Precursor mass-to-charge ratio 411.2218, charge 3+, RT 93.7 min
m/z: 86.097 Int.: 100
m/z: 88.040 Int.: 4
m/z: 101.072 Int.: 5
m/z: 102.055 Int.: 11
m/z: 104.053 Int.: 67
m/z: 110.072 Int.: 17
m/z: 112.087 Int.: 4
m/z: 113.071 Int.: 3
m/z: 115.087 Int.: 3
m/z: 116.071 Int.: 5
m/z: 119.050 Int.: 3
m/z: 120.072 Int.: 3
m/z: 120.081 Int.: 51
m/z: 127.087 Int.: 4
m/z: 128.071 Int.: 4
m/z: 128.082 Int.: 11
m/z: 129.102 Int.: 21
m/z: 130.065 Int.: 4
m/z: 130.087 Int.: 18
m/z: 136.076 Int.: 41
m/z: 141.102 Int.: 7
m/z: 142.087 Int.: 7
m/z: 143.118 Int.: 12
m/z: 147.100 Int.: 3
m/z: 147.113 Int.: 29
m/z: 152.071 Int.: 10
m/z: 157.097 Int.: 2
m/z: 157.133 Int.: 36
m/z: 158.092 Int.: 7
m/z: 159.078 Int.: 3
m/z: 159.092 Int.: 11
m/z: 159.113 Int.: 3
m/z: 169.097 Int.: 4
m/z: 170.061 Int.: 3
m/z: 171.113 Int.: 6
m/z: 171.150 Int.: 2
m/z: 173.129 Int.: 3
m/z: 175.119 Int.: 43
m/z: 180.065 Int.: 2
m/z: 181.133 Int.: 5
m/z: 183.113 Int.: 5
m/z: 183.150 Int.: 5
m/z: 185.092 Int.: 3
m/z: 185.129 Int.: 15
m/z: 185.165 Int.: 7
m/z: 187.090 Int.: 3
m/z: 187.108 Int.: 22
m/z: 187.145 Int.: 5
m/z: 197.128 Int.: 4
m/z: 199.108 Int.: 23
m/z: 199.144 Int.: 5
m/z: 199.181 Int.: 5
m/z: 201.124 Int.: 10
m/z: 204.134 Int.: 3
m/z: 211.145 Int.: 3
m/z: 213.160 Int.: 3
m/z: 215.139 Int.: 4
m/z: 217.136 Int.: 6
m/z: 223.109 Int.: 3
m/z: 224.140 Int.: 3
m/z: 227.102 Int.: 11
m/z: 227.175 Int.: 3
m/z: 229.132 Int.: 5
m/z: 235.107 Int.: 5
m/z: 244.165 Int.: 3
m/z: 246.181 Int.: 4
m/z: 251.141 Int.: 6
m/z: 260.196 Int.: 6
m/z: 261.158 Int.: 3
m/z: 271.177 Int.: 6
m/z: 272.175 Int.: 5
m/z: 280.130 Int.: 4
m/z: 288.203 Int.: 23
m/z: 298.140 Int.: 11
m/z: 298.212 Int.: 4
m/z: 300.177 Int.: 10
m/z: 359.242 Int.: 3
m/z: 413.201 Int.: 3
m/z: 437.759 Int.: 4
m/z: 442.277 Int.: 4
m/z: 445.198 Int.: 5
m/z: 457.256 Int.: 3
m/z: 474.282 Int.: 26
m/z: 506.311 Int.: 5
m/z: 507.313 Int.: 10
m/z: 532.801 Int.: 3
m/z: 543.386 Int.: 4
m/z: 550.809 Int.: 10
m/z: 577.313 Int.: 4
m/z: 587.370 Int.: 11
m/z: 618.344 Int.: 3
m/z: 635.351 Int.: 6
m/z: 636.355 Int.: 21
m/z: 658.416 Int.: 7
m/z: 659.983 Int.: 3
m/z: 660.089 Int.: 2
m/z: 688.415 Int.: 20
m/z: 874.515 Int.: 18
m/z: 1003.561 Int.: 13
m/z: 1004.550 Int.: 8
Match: MPEK[Carboxymethyl]TLWIR (favoured)
Observed mass: 1230.644 Da
Annotated peaks: y1 175.12, y2 288.20, y3 474.28, y4 587.37, y5 688.42, y6 874.52, y6(2+) 437.76, y7 1003.56, y8(2+) 550.81, y1-NH3 158.09, y2-NH3 271.18, y3-NH3 457.26, y3-NH3(2+) 229.13, internal-PEK[Carboxymethyl] 413.20, imm L/I 86.10, imm E 102.06, imm M 104.05, imm R-NH3 112.09, imm W 159.09

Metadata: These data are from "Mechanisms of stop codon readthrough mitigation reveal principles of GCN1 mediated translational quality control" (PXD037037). Organisms in this study: Caenorhabditis elegans and Homo sapiens. The digest was prepared with trypsin. Spectra from Q Exactive HF, fragmentation method HCD.